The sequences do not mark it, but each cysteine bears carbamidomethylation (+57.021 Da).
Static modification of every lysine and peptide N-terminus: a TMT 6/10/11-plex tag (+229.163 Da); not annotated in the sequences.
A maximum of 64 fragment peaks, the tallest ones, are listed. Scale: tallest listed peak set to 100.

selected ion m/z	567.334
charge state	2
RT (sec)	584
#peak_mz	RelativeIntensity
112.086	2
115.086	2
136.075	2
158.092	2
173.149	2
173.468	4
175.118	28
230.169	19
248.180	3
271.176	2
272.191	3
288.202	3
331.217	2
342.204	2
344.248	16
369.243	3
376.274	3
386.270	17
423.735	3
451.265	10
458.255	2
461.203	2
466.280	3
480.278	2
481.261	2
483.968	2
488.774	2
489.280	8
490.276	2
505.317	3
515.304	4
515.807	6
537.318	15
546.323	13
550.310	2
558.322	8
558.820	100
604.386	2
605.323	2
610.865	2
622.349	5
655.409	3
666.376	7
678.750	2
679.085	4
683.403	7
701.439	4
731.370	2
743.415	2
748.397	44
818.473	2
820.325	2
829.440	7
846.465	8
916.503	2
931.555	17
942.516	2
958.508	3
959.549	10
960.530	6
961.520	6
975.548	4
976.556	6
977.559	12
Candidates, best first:
1. RPAEYIR, 95%
Modifications: only the fixed ones; Molecular formula: C48[13C]4H85N14[15N]O13; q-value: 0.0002; Source protein: Small ribosomal subunit protein mS41 (CTHT_0061600, G0SFC9); Location: 143-149; Observed mass: 1132.653 Da; Order taken from the database: P2-E4
Peak annotations: 112.086 immonium R-NH3 | 136.075 immonium Y | 158.092 y1-NH3 | 175.118 y1 | 230.169 whole tag | 271.176 y2-NH3 | 288.202 y2 | 342.204 b4²⁺ | 386.270 b1 | 423.735 b5²⁺ | 451.265 y3 | 461.203 PAEY internal | 480.278 b6²⁺ | 558.820 prec-NH3²⁺ | 655.409 a4 | 666.376 b4-NH3 | 683.403 b4 | 731.370 y6-NH3 | 748.397 y6 | 818.473 a5 | 829.440 b5-NH3 | 846.465 b5 | 931.555 a6 | 942.516 b6-NH3 | 959.549 b6

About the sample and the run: The sample material stems from Thermochaetoides thermophila. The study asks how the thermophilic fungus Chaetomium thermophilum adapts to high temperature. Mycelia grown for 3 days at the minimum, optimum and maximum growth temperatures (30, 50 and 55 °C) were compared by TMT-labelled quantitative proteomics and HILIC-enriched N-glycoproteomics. Proteins were proteolysed with trypsin. The fragmentation method was HCD, and the measurements were made on Q Exactive Plus.